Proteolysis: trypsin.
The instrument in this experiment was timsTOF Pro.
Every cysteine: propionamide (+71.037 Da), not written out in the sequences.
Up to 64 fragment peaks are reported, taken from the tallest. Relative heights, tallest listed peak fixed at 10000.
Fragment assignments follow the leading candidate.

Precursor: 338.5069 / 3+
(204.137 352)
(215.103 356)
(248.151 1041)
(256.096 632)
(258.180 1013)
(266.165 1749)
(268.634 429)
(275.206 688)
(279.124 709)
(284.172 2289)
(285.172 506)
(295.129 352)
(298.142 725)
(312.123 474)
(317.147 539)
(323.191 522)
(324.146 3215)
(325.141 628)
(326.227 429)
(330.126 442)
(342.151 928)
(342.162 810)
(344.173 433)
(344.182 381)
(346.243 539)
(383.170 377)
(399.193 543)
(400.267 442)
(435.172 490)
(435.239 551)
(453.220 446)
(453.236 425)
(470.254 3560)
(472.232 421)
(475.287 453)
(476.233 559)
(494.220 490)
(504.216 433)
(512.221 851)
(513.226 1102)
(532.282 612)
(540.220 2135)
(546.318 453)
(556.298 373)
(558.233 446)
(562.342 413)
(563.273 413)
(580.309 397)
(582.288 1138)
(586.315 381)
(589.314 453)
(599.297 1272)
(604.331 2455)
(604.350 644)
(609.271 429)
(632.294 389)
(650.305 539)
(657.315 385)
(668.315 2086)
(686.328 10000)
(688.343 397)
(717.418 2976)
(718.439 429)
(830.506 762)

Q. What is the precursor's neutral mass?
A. The expression (m/z − 1.00728) × 3 evaluates to 1012.499 Da.

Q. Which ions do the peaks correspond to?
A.
215.103,b2
284.172,y2
470.254,y3
540.220,internal-SEWH
599.297,y4
668.315,y5-H2O
686.328,y5

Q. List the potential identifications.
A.
1. VDISEWHK: 99%

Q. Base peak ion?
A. m/z 686.328 is assigned as y5, that is, the last 5 residues (SEWHK), charge 1+.

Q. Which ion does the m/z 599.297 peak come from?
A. m/z 599.297: y4, the last 4 residues (EWHK), charge 1+.

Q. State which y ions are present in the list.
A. y2, y3, y4 and y5.